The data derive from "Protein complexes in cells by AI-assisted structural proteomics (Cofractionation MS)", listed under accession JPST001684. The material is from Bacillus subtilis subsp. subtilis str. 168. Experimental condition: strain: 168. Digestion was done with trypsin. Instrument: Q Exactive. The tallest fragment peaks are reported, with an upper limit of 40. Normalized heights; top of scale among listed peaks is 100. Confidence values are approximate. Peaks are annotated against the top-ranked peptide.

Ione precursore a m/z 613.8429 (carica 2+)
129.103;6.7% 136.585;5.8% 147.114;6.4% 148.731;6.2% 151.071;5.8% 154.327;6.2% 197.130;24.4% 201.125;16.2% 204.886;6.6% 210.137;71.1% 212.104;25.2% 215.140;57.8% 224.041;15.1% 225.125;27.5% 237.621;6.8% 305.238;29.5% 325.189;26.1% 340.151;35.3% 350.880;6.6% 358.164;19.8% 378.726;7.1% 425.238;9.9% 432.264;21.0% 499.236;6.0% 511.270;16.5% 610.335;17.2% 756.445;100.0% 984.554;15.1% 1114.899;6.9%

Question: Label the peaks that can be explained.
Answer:
mz,ion
147.114,y1
432.264,y3
756.445,y6
378.726,y6++
984.554,y8
358.164,b3
129.103,y1-H2O
225.125,b2-H2O
340.151,b3-H2O
215.140,a2
212.104,int(PN)
325.189,int(IPN)
511.270,int(PNIW)
610.335,int(PNIWV)

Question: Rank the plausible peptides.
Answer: {"ELDIPNIWVK": "99%"}

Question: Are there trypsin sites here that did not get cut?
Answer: Zero missed sites.

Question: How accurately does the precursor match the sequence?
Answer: The calculated value is m/z 613.8426, and the resulting error is +0.5 ppm.

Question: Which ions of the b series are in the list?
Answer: b3.

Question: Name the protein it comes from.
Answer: Ktr system potassium uptake protein A (ktrA, O32080), residues 94 to 103.